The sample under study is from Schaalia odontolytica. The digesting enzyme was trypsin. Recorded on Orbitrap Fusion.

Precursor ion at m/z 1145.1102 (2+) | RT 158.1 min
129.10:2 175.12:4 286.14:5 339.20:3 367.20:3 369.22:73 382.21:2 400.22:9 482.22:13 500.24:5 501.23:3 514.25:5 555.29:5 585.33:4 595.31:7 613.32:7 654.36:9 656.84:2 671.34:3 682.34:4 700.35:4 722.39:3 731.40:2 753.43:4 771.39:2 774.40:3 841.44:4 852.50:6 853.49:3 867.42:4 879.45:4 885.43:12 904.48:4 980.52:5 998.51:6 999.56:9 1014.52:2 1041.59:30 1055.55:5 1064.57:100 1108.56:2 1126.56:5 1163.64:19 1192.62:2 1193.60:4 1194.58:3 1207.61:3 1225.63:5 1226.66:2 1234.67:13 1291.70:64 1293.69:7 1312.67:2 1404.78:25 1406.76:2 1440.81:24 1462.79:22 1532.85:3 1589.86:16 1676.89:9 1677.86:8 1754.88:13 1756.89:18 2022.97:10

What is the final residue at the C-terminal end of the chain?
The residue is arginine (R).

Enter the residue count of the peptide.
Residue count: 23.

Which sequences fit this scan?
EGVVDLSGQLGAVPDVVVADPPR (confident, 99%)

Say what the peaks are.
y1 = 175.12 | b3 = 286.14 | b4-H2O = 367.20 | y3 = 369.22 | b5-H2O = 482.22 | b5 = 500.24 | y5 = 555.29 | b6-H2O = 595.31 | b6 = 613.32 | y6 = 654.36 | b7-H2O = 682.34 | b7 = 700.35 | y7 = 753.43 | y8 = 852.50 | b9-H2O = 867.42 | b9 = 885.43 | b10-H2O = 980.52 | b10 = 998.51 | b11 = 1055.55 | y10 = 1064.57 | b12-H2O = 1108.56 | b12 = 1126.56 | y11 = 1163.64 | b13-H2O = 1207.61 | b13 = 1225.63 | y12 = 1234.67 | y13 = 1291.70 | y14 = 1404.78 | y15 = 1532.85 | y16 = 1589.86 | y17 = 1676.89

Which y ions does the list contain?
y1, y3, y5, y6, y7, y8, y10, y11, y12, y13, y14, y15, y16 and y17.

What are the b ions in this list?
b3, b5, b6, b7, b9, b10, b11, b12 and b13.

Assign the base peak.
The peak at m/z 1064.57 is y10: the last 10 residues (PDVVVADPPR), charge 1+.